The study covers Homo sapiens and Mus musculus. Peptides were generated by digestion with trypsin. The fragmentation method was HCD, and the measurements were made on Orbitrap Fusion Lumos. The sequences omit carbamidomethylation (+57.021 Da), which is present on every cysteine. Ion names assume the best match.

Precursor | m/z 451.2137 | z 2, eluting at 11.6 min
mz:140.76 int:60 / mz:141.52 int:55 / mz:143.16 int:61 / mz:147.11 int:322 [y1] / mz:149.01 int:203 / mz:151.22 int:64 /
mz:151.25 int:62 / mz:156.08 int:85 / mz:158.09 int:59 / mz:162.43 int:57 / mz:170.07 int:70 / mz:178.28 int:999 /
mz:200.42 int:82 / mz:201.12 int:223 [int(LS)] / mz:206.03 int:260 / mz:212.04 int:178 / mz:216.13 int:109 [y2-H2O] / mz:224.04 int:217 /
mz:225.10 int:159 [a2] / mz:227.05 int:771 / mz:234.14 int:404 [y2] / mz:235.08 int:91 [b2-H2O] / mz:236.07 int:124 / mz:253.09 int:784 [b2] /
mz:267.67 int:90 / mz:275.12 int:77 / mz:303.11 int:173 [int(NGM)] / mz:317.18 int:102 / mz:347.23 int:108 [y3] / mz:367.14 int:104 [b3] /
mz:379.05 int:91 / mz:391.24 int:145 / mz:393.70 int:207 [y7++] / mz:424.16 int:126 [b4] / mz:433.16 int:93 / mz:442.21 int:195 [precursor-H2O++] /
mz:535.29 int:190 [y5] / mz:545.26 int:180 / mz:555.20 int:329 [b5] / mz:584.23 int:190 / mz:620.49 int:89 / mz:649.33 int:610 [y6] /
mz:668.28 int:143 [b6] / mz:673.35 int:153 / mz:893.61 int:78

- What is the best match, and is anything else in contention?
  DHNGMLSK 99%

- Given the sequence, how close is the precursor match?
  The error is +0.5 ppm relative to the theoretical m/z of 451.2135.

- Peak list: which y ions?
  y1, y2, y3, y5, y6 and y7.